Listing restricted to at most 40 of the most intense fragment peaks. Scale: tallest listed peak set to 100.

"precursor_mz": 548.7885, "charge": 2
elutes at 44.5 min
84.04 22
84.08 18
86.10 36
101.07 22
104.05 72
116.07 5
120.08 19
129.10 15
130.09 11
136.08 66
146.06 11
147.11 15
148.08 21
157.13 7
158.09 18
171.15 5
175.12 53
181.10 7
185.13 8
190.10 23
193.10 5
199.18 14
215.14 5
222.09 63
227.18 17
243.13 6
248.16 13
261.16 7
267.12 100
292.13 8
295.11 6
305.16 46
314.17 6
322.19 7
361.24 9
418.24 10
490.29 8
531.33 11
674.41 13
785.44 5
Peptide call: MYQAIELTK
Probability: 99%
Formula: C49H81N11O15S
Calculated monoisotopic mass: 1095.5634 Da
Share of listed intensity explained: 58%
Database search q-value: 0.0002
From protein: Helix-turn-helix family protein (BG04_4263, A0A0B6ATJ7)
Taxon: Priestia megaterium
Observed mass: 1095.562 Da
Labelled peaks: Imm-E-H2O (84.04), Imm-K-NH3 (84.08), Imm-L/I (86.10), Imm-Q (101.07), Imm-M (104.05), y1-H2O (129.10), y1-NH3 (130.09), Imm-Y (136.08), y1 (147.11), int AI-CO (157.13), int AI (185.13), int LT (215.14), int IE (243.13), y2 (248.16), a2 (267.12), int YQ (292.13), b2 (295.11), int AIE (314.17), y3 (361.24), y4 (490.29), y6 (674.41), y7-NH3 (785.44)

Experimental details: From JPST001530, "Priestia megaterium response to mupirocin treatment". Sample source (organism): Priestia megaterium NBRC 15308 = ATCC 14581. Sample details: strain: NBRC 15308 (ATCC 14581). The peptides come from proteins digested with trypsin. For these measurements the instrument was Q Exactive.